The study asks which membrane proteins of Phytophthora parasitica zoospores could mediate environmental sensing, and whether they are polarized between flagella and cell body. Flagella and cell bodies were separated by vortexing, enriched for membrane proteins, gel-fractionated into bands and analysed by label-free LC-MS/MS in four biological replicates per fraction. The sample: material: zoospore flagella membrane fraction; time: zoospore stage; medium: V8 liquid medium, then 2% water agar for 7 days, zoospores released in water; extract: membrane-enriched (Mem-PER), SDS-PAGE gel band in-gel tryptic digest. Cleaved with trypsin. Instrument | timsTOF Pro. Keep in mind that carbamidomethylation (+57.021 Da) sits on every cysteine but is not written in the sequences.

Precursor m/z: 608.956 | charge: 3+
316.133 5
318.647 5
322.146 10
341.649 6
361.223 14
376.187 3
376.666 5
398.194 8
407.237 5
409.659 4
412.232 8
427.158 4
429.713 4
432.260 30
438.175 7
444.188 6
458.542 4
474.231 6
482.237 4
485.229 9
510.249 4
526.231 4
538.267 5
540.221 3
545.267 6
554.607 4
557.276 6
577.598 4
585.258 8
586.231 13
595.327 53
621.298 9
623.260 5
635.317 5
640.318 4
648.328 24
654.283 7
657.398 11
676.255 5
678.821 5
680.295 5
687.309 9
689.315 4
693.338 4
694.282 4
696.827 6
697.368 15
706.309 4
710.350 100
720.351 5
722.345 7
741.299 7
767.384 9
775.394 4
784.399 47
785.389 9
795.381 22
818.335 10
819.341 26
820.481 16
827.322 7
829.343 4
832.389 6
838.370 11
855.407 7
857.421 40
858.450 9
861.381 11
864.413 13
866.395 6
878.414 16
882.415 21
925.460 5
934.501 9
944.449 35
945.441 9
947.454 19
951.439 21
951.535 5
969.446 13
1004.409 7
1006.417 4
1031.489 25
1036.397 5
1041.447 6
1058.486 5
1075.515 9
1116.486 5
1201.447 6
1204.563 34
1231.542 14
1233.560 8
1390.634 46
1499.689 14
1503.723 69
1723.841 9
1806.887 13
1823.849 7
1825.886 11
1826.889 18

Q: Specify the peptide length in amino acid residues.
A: The peptide has 16 residues.

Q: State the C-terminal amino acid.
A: Residue: lysine (K).

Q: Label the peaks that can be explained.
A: b3 at 322.146 | y4 at 412.232 | internal WEQ at 444.188 | y9++ at 474.231 | y10++ at 538.267 | internal LWEQ at 557.276 | b5 at 621.298 | y12-NH3++ at 687.309 | y7 at 697.368 | y8 at 784.399 | b7-NH3 at 861.381 | b7 at 878.414 | y9 at 947.454 | b8 at 1041.447 | y10-NH3 at 1058.486 | y10 at 1075.515 | y11 at 1204.563 | y12 at 1390.634 | y13 at 1503.723 | y15 at 1723.841

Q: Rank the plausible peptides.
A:
  TGYLWEQYSGDIHAGK (0.99)

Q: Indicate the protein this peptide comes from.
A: Mannosyl-oligosaccharide glucosidase (L916_16214, W2I9E5), residues 851 to 866; the same sequence is also encoded elsewhere (other genes: 5).

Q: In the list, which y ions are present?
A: y4, y7, y8, y9, y10, y11, y12, y13 and y15.

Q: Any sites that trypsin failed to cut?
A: There are none.